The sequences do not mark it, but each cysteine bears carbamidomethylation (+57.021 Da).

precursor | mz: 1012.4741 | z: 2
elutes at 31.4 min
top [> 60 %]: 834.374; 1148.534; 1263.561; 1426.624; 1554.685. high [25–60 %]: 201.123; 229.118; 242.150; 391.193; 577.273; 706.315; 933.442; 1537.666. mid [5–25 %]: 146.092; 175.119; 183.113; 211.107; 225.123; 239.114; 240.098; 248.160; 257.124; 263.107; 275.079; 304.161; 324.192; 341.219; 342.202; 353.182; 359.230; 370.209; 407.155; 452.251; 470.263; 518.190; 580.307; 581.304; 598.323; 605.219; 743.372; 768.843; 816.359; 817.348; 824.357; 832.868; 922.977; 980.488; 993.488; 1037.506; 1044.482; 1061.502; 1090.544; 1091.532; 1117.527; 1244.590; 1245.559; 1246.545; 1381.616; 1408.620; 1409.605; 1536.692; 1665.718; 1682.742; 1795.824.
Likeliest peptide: EVLQQYDSQVQEWSER, very strong
PTMs: none
Formula: C87H130N24O32
Explained intensity: 84%
Backbone bonds with an ion: 14 of 15
Protein match: Uncharacterized protein (pdam_00001018, A0A3M6T619)
Neutral mass: 2022.934 Da
Ions assigned:
| m/z | ion |
|---|---|
| 175.12 | y1 |
| 201.12 | a2 |
| 211.11 | b2-H2O |
| 229.12 | b2 |
| 242.15 | int. LQ |
| 257.12 | int. QQ |
| 304.16 | y2 |
| 324.19 | b3-H2O |
| 341.22 | int. VLQ |
| 342.20 | b3 |
| 370.21 | int. LQQ |
| 391.19 | y3 |
| 407.16 | int. QYD |
| 452.25 | b4-H2O |
| 470.26 | b4 |
| 577.27 | y4 |
| 580.31 | b5-H2O |
| 598.32 | b5 |
| 706.32 | y5 |
| 743.37 | b6-H2O |
| 768.84 | y12-H2O++ |
| 816.36 | y6-H2O |
| 817.35 | y6-NH3 |
| 832.87 | y13-H2O++ |
| 834.37 | y6 |
| 933.44 | y7 |
| 1044.48 | y8-NH3 |
| 1061.50 | y8 |
| 1148.53 | y9 |
| 1245.56 | y10-H2O |
| 1246.55 | y10-NH3 |
| 1263.56 | y10 |
| 1408.62 | y11-H2O |
| 1409.61 | y11-NH3 |
| 1426.62 | y11 |
| 1537.67 | y12-NH3 |
| 1554.69 | y12 |
| 1665.72 | y13-NH3 |
| 1682.74 | y13 |
| 1795.82 | y14 |

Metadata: The sample was sourced from Pocillopora acuta. The study asks which coral proteins change at the onset of metamorphosis, from swimming planula to the metamorphosis-committed settler (stage 4). Pools of larvae from distinct brooding Pocillopora acuta parent colonies were sampled at both stages to consider maternal carry-over effects. The sample: material: whole larvae (pool of 10); time: stage 4 settler. The enzyme used for digestion was trypsin. Tandem mass spectra were obtained on Q Exactive HF by means of HCD fragmentation.